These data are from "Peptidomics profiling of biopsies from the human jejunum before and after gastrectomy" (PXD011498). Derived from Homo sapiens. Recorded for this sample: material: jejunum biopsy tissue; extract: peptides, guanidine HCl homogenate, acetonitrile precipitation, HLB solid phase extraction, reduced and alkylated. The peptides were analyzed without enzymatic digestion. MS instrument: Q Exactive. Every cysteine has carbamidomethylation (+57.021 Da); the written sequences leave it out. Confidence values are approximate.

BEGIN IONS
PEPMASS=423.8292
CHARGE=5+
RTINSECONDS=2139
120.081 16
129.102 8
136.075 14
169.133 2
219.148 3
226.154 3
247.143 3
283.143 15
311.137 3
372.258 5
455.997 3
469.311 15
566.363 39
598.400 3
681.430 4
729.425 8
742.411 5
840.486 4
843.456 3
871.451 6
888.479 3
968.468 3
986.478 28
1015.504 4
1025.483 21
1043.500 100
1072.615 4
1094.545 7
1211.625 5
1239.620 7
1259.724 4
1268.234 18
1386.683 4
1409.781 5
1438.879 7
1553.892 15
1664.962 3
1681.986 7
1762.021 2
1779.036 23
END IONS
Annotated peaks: 372.258 is y3 +PKK | 469.311 is y4 +P | 566.363 is y5 +P | 729.425 is y6 +Y | 1072.615 is y9 +PVF | 742.411 is b6 | 871.451 is b7 +E | 986.478 is b8 +D | 1043.500 is b9 +G | 1239.620 is b11 +PV | 1386.683 is b12 +F | 129.102 is y1-18 | 968.468 is b8-18 | 1025.483 is b9-18 | 843.456 is a7 | 1015.504 is a9 | 1211.625 is a11 | 219.148 is int. VF-28 | 226.154 is int. PK | 247.143 is int. VF | 283.143 is int. FY-28 | 311.137 is int. FY | 120.081 is imm F | 136.075 is imm Y
Shortlist:
1) RGLRVCEDGPVFYPPPKK (confidence 99%)
PTMs: only the fixed ones | Elemental formula: C96H151N27O25S | Monoisotopic mass: 2114.1095 Da | Share of listed intensity explained: 75% | Organism: Homo sapiens | Neutral mass: 2114.110 Da | Order taken from the database: R1-C6, P10-V11, P16-K18